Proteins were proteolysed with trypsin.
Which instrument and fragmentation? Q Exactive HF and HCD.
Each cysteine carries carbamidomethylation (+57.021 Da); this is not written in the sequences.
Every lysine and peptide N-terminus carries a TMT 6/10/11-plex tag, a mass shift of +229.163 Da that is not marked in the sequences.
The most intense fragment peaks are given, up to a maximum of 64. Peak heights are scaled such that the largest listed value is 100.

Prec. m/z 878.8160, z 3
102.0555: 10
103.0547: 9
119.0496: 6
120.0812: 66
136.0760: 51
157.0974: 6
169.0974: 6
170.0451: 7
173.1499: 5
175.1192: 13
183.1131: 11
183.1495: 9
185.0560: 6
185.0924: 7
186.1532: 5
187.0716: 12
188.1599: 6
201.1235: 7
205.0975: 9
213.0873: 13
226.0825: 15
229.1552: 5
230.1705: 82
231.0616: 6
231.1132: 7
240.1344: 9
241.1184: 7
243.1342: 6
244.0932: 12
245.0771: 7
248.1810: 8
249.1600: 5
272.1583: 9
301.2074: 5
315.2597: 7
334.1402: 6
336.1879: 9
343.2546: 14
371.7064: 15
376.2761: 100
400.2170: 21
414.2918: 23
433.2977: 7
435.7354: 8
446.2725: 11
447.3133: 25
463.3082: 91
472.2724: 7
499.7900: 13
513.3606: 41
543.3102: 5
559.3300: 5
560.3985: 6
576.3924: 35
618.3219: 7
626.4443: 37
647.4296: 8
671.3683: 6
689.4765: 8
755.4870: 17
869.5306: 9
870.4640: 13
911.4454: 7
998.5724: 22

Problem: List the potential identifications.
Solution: {"IAVIENEFGEVGVDDELLSK": 0.99}

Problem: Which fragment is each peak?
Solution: [(102.06, "immonium E"), (120.08, "immonium F"), (157.10, "VG internal"), (183.11, "LS-H2O internal"), (187.07, "GE internal"), (201.12, "LS internal"), (205.10, "FG internal"), (226.08, "EN-H2O internal"), (230.17, "tag ion"), (231.06, "DD internal"), (243.13, "IE internal"), (244.09, "EN internal"), (245.08, "DE internal"), (315.26, "a1"), (334.14, "EFG internal"), (343.25, "b1"), (376.28, "y1"), (414.29, "b2"), (463.31, "y2"), (513.36, "b3"), (576.39, "y3"), (626.44, "b4"), (689.48, "y4"), (755.49, "b5"), (869.53, "b6"), (998.57, "b7")]

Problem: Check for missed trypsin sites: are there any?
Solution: Zero missed sites.

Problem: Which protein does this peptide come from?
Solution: CobW C-terminal domain-containing protein (EMIHUDRAFT_43480, R1CWH2), residues 38 to 57.

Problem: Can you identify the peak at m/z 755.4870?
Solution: Ion b5 is the peak at m/z 755.4870: the first 5 residues (IAVIE), charge 1+.

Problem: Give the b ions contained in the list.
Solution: b1, b2, b3, b4, b5, b6 and b7.